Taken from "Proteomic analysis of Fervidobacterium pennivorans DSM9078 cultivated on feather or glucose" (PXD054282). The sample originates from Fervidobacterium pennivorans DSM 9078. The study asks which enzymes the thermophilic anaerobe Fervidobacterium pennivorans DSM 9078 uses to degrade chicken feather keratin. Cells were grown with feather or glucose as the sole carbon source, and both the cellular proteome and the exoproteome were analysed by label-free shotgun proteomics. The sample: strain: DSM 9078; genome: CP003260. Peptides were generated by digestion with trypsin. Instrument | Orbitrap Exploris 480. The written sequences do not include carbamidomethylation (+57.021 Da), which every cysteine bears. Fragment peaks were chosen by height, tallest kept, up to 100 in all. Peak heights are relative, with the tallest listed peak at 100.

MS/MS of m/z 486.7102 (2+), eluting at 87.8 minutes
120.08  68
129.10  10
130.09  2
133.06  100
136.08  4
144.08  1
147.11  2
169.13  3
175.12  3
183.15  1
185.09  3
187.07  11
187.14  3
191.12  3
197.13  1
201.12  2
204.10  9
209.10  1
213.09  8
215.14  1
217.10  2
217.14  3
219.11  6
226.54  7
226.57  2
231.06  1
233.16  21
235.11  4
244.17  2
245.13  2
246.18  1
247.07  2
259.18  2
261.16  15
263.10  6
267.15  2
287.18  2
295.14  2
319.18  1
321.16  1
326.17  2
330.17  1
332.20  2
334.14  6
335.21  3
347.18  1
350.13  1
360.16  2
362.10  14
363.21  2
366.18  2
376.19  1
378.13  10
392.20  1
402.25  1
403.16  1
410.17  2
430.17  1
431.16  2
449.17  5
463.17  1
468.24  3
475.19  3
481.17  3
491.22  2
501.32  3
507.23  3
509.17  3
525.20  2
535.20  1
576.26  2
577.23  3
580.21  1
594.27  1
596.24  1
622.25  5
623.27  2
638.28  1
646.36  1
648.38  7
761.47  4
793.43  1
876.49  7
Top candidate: FLMDDFAN
ID confidence: almost certain
Monoisotopic mass: 971.4059 Da; Explained intensity: 68%; Bond coverage: 6 of 7; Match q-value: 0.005; Taxon: Fervidobacterium pennivorans; Measured neutral mass: 971.406 Da
Fragment matches: 133.06 -> y1, 120.08 -> Imm-F, 233.16 -> a2, 261.16 -> b2, 362.10 -> MDD internal, 187.07 -> y2-NH3, 378.13 -> DDF internal, 204.10 -> y2, 263.10 -> DF internal, 334.14 -> y3-NH3, 219.11 -> FA internal, 449.17 -> y4-NH3, 622.25 -> b5, 235.11 -> DF-CO internal, 191.12 -> FA-CO internal, 509.17 -> MDDF internal, 475.19 -> LMDD internal, 507.23 -> b4, 217.14 -> LM-CO internal, 247.07 -> MD internal, 245.13 -> LM internal, 360.16 -> LMD internal, 231.06 -> DD internal, 392.20 -> b3